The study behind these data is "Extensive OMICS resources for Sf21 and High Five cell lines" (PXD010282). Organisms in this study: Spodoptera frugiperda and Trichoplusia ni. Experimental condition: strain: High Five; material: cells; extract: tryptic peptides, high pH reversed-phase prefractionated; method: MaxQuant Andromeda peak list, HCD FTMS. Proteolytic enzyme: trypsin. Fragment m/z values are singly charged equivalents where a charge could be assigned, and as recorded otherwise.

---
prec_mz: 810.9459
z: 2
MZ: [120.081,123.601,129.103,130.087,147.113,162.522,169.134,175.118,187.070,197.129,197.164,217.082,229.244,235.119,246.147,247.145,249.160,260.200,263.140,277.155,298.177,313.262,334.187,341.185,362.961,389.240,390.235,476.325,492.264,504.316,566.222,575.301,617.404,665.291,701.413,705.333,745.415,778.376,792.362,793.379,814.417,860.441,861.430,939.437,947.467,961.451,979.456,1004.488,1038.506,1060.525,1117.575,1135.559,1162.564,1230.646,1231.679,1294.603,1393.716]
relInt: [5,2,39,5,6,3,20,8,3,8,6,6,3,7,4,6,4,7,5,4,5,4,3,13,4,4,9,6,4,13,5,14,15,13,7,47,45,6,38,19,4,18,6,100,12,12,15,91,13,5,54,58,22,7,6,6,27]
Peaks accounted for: 1004.49 -> y10, 1117.58 -> y11, 745.42 -> y7, 129.10 -> y1-H2O, 1393.72 -> y13, 860.44 -> y8, 617.40 -> b5, 575.30 -> y5, 504.32 -> b4, 947.47 -> y9, 260.20 -> y2, 1230.65 -> y12, 147.11 -> y1, 476.33 -> a4, 130.09 -> y1-NH3, 389.24 -> y3
Best match: KVYLIGSN(+0.98)GIGEELK
Estimated confidence: 65%
Other candidates: KVYLLGSN(+0.98)GIGEELK, 30%
Measured neutral mass: 1619.877 Da